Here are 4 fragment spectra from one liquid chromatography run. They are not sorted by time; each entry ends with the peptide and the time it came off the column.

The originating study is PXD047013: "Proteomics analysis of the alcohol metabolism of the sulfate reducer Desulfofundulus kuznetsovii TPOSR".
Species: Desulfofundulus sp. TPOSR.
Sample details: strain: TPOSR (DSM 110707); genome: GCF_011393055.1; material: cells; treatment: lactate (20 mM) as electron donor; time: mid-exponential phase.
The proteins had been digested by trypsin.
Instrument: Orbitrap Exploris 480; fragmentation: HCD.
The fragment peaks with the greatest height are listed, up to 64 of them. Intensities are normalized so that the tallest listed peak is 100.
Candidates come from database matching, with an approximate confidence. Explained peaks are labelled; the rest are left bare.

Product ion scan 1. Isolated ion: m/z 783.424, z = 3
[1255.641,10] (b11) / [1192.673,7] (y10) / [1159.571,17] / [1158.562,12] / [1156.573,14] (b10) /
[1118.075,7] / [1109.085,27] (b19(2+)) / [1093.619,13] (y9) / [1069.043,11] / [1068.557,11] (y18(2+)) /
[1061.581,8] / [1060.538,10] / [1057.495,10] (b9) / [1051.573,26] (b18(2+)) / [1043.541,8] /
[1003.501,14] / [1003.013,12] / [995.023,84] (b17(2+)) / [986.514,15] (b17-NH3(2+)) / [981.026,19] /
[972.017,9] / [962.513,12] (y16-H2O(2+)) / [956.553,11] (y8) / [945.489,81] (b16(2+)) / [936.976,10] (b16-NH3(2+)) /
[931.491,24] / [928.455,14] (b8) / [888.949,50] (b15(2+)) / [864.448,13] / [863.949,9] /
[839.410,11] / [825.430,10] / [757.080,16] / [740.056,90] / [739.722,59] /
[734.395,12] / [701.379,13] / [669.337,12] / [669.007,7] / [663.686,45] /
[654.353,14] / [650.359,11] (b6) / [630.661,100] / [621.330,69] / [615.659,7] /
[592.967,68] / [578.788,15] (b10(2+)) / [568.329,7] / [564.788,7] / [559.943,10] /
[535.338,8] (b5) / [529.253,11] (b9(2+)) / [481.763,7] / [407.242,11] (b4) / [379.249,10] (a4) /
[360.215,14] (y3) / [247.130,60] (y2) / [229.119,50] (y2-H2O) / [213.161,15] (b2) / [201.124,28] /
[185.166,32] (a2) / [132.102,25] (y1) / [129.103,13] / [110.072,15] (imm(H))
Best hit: VLGHKDYDEVVHRNNLVLDI
Reliability: 0.99
Other possibilities: none found
RT (min): 27.3

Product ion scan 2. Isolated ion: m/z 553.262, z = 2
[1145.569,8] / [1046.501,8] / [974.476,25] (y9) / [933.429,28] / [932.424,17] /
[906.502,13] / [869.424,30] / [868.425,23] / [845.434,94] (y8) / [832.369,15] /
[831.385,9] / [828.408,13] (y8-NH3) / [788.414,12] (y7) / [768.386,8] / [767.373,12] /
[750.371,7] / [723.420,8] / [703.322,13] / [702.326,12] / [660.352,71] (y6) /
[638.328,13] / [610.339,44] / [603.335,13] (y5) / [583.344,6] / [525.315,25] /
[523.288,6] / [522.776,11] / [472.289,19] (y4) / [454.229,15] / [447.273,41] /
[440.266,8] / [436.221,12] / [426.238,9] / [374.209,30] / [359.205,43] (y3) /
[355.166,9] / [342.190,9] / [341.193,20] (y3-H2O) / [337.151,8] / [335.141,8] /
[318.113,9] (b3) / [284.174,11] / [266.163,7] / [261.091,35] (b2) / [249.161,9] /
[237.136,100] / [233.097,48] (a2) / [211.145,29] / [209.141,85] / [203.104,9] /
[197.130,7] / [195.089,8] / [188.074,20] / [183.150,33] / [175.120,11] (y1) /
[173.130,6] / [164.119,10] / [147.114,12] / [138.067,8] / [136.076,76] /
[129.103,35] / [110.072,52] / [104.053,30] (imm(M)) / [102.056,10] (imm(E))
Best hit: MEGQGMLPSR
Reliability: 0.99
Other possibilities: none found
Probably mixed in: HVPIYITEDM[Oxidation]VGHK (3+, m/z 552.28): y1 147.11, b2 237.14, y2 284.17, y4 440.27, b4 447.27, b5 610.34, y6 702.33, b6 723.42, y8 932.42
RT (min): 18.1

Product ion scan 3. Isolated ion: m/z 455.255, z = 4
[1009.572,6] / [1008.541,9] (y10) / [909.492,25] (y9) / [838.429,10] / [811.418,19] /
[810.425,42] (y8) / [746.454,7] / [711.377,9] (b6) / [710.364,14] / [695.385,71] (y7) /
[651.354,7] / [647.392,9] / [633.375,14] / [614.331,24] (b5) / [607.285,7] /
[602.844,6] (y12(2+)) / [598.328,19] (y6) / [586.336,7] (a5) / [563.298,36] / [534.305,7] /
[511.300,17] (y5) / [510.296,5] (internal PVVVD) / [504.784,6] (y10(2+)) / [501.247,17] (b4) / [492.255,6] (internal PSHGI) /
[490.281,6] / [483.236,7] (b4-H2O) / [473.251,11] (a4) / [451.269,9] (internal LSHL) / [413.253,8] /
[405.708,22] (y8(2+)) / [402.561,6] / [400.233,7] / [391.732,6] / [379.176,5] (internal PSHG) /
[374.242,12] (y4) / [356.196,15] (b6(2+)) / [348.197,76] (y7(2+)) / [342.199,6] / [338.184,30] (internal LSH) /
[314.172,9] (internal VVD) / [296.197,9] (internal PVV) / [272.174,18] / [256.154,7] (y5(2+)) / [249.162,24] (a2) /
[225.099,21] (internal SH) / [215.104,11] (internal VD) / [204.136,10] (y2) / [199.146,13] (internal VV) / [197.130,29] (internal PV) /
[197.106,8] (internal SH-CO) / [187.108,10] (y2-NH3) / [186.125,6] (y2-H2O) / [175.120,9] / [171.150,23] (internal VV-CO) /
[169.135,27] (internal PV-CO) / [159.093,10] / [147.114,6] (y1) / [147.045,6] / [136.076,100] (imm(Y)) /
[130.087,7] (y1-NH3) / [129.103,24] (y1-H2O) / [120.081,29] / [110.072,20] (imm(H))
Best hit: YLSHLPVVVDPSHGIGK
Reliability: 0.99
Other possibilities: none found
RT (min): 25.8

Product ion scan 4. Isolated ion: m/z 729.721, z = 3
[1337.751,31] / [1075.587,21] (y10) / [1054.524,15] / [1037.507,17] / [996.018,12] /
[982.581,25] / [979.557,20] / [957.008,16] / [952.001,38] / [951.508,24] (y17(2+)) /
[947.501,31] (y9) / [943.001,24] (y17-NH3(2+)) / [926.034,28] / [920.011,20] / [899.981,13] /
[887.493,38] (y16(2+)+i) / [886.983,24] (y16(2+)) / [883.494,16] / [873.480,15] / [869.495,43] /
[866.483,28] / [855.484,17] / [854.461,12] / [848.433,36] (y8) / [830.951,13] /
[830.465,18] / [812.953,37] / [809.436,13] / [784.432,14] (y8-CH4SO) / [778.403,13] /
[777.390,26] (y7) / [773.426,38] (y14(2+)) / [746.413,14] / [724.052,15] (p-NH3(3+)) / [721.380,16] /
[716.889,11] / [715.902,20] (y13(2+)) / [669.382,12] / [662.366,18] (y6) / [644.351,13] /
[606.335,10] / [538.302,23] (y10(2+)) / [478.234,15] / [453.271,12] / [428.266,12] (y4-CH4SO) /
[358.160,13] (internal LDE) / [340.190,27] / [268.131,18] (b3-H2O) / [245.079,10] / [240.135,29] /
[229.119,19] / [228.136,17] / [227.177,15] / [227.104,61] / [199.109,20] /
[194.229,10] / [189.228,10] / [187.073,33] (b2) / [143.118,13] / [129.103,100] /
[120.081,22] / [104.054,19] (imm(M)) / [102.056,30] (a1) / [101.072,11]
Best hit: EGVENLDEIIKVADGIM[Oxidation]VAR
Reliability: 0.99
Other possibilities: none found
RT (min): 42.5